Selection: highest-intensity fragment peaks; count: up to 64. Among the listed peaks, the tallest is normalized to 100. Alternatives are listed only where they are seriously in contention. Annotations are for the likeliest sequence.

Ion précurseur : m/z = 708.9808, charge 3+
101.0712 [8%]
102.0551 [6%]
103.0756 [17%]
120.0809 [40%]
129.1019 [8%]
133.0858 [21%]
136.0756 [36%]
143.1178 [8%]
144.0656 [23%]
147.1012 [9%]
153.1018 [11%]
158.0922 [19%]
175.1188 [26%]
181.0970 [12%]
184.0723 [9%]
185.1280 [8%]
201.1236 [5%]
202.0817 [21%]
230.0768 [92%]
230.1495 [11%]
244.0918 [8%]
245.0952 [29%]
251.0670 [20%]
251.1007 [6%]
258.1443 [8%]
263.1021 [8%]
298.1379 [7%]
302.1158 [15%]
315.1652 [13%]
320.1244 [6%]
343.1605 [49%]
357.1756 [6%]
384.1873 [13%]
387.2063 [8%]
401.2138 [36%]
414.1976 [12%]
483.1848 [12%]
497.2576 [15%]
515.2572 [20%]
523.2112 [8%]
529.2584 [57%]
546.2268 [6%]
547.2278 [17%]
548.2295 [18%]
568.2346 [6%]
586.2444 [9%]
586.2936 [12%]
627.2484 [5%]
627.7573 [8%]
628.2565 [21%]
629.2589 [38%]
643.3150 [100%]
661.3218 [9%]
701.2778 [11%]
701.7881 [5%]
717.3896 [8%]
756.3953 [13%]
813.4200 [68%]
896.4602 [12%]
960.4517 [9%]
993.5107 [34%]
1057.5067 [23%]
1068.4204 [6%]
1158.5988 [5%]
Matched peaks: 175.1188 y1 +R, 401.2138 y3 +PE, 515.2572 y4 +N, 586.2936 y5 +A, 643.3150 y6 +G, 756.3953 y7 +L, 813.4200 y8 +G, 960.4517 y9 +M(ox), 1057.5067 y10 +P, 529.2584 y10++, 230.0768 b2 +(cam)-GD, 343.1605 b3 +L, 414.1976 b4 +A, 586.2444 b6 +GD, 1068.4204 b10, 158.0922 y1-NH3, 384.1873 y3-NH3, 896.4602 y9-CH4SO, 993.5107 y10-CH4SO, 497.2576 y10-CH4SO++, 568.2346 b6-H2O, 202.0817 a2, 315.1652 a3, 185.1280 internal LA, 244.0918 internal AGD, 245.0952 internal PM(ox), 263.1021 internal FD, 302.1158 internal PM(ox)G, 320.1244 internal GFD, 357.1756 internal DLAG, 483.1848 internal DYGF, 102.0551 immonium E, 120.0809 immonium F, 136.0756 immonium Y
Candidates:
* (cam)-GDLAGDYGFDPM(ox)GLGANPER - 0.75
* anything else - 0.25
Observed mass: 2123.921 Da

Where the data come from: The sample was taken from Chlorella vulgaris. The protein sample was treated with trypsin for digestion. Mass spectrometer: Q Exactive. Fragmentation method: HCD.